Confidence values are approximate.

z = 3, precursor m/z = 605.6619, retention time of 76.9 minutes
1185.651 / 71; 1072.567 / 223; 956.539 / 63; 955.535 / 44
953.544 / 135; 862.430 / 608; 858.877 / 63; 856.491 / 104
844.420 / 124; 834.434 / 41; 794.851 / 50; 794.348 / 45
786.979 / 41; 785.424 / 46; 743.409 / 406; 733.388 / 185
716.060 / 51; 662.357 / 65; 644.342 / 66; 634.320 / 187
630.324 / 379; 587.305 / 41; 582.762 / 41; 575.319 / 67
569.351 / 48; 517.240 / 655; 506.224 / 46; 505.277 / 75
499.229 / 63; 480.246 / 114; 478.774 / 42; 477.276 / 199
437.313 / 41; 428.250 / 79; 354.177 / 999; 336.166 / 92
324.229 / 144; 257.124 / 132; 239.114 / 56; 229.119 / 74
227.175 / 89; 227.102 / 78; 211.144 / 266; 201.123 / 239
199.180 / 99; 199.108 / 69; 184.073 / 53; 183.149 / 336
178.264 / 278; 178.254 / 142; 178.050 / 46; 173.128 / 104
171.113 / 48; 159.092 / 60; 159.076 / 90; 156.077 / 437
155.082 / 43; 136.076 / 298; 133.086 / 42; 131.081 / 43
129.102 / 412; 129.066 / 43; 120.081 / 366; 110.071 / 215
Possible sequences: {"DLKAFSAEPLLIYPTH": "99%"}
PTMs: none
Calculated mass: 1813.9614 Da
Error: +1.3 ppm
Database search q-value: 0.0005
Taxon: Homo sapiens
Annotated peaks: immonium H 110.07; immonium F 120.08; y_2++ 129.07; int SA-CO 131.08; immonium Y 136.08; y_1 156.08; int SA 159.08; int PT-CO 171.11; int PL-CO 183.15; int PT 199.11; int LL-CO 199.18; a_2 201.12; int PL 211.14; int EP 227.10; int LL 227.18; b_2 229.12; y_2-H2O 239.11; y_2 257.12; int PLL 324.23; y_3-H2O 336.17; y_3 354.18; b_4 428.25; int PLLI 437.31; y_8++ 477.28; b_9++ 480.25; y_4-H2O 499.23; y_4 517.24; b_5 575.32; y_5 630.32; b_6-H2O 644.34; b_6 662.36; b_7 733.39; y_6 743.41; y_14-NH3++ 785.42; a_8 834.43; b_8-H2O 844.42; y_7 856.49; b_8 862.43; y_8 953.54; b_10 1072.57; b_11 1185.65

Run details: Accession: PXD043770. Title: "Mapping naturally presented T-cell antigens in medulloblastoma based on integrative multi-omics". Sample origin: Homo sapiens. Experimental condition: material: brain tumor tissue; clinical group: medulloblastoma; extract: HLA class II immunoprecipitation (Tü39 and L243). The peptides were analyzed without enzymatic digestion. The peptide ions were fragmented by HCD; the mass spectrometer was Orbitrap Fusion Lumos.